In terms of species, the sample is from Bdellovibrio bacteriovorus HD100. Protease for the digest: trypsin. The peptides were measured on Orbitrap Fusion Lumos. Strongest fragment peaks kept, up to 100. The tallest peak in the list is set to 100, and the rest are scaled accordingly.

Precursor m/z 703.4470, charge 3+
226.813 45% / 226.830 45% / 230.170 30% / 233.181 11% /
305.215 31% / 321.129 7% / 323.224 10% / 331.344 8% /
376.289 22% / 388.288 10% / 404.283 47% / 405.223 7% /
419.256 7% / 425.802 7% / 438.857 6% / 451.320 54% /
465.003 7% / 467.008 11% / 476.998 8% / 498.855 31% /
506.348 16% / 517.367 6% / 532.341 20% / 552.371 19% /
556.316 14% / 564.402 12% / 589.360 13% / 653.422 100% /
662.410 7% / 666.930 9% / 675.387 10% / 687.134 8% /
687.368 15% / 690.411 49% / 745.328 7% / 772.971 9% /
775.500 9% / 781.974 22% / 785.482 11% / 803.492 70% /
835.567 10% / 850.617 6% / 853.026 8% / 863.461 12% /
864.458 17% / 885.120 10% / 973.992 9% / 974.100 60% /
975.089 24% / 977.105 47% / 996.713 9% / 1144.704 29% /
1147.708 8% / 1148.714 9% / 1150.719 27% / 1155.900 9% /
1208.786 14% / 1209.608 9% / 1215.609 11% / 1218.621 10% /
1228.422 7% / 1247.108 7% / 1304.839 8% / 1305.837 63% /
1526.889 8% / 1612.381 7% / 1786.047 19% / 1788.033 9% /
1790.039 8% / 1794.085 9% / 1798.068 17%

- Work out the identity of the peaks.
  y1	451.32
y2	564.40
y3	996.71
y3++	498.86
y5	1208.79
y6	1305.84
y6++	653.42
y10++	853.03
b1	404.28
b2	532.34
b3	589.36
b4	690.41
b5	803.49
b9++	772.97
b5-H2O	785.48
a1	376.29
a5	775.50
cleaved tag	305.22

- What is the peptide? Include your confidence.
  * [+304.2071]-VQGTLPPDK[+304.2071]LK[+304.2071]	confident

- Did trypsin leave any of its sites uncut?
  Missed after K9; count 1.

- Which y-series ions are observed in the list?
  y1, y2, y3, y5, y6 and y10.

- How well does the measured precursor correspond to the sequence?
  The theoretical value, m/z 703.4468, yields a relative error of +0.2 ppm.

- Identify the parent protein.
  Pseudouridylate synthase (rsuA2, Q6MLP0), residues 155 to 165.